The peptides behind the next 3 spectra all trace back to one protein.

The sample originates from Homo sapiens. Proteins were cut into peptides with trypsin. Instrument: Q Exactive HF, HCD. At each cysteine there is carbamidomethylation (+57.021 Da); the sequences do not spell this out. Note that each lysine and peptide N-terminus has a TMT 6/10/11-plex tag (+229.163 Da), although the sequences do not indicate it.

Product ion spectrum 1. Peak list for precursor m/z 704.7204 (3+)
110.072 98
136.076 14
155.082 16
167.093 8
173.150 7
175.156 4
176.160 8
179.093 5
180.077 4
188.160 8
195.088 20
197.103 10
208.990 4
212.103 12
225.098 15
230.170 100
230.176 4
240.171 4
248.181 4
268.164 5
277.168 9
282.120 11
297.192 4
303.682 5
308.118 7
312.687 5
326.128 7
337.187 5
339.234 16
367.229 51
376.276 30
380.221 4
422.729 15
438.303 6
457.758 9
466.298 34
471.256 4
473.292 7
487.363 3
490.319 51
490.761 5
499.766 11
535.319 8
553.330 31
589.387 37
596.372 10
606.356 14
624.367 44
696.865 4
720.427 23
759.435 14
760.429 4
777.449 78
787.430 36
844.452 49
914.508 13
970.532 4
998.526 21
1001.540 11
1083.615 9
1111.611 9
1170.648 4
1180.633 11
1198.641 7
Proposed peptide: HVSAYGPGLSHGMVNK [almost certain]
Assigned peaks: y1 = 376.276 | y2 = 490.319 | y3 = 589.387 | y4 = 720.427 | y5 = 777.449 | y6 = 914.508 | y6++ = 457.758 | y7 = 1001.540 | b1 = 367.229 | b2 = 466.298 | b3 = 553.330 | b3++ = 277.168 | b4 = 624.367 | b4++ = 312.687 | b5 = 787.430 | b6 = 844.452 | b6++ = 422.729 | b7++ = 471.256 | b8 = 998.526 | b8++ = 499.766 | b9 = 1111.611 | b10 = 1198.641 | b12++ = 696.865 | y2-NH3 = 473.292 | y5-NH3 = 760.429 | b3-H2O = 535.319 | b3-H2O++ = 268.164 | b4-H2O = 606.356 | b4-H2O++ = 303.682 | b8-H2O++ = 490.761 | b10-H2O = 1180.633 | a1 = 339.234 | a2 = 438.303 | a4 = 596.372 | a5 = 759.435 | a8 = 970.532 | a9 = 1083.615 | a10 = 1170.648 | int GP = 155.082 | int HG-CO = 167.093 | int HG = 195.088 | int SH-CO = 197.103 | int GPG = 212.103 | int SH = 225.098 | int SHG = 282.120 | int HGM = 326.128 | imm H = 110.072 | imm Y = 136.076 | whole tag = 230.170

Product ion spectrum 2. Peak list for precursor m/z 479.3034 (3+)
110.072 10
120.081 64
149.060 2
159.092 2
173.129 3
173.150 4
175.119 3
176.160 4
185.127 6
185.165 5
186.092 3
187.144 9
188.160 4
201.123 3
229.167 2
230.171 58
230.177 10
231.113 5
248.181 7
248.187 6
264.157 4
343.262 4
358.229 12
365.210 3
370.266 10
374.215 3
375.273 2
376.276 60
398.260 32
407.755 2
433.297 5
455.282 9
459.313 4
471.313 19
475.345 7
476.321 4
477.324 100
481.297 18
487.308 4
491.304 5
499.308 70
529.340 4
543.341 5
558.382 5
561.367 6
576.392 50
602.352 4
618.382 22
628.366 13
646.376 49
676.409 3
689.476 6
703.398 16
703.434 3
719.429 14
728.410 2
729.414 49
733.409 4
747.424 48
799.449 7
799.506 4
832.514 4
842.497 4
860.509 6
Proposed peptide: PATFTIVTK [almost certain]
Assigned peaks: y1 = 376.276 | y2 = 477.324 | y3 = 576.392 | y4 = 689.476 | b2 = 398.260 | b3 = 499.308 | b4 = 646.376 | b5 = 747.424 | b6 = 860.509 | y2-H2O = 459.313 | y3-H2O = 558.382 | b3-H2O = 481.297 | b4-H2O = 628.366 | b5-H2O = 729.414 | b6-H2O = 842.497 | a2 = 370.266 | a3 = 471.313 | a4 = 618.382 | a5 = 719.429 | a6 = 832.514 | int VT-CO = 173.129 | int VT = 201.123 | imm F = 120.081 | whole tag = 230.171

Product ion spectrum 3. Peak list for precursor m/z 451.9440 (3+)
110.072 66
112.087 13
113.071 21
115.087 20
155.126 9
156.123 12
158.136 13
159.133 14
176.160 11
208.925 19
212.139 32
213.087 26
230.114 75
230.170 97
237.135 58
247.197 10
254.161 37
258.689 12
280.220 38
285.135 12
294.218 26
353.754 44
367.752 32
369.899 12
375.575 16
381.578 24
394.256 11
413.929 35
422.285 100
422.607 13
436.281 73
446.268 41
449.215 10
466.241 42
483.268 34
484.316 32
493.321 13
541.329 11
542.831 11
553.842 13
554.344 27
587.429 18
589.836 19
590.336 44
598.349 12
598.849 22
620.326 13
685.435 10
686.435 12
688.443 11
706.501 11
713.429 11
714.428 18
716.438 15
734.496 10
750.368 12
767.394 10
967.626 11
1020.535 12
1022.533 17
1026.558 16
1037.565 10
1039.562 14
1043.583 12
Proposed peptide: KFHPRPN [highly likely]
Assigned peaks: y2 = 230.114 | y4 = 483.268 | y5 = 620.326 | y6 = 767.394 | b1 = 587.429 | b1++ = 294.218 | b2 = 734.496 | b2++ = 367.752 | b3++ = 436.281 | y2-NH3 = 213.087 | y4-NH3 = 466.241 | y6-NH3 = 750.368 | b5-NH3++ = 554.344 | a2 = 706.501 | precursor-NH3+++ = 446.268 | imm H = 110.072 | imm R-NH3 = 112.087 | whole tag = 230.170

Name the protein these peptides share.
Filamin-C (FLNC, Q14315).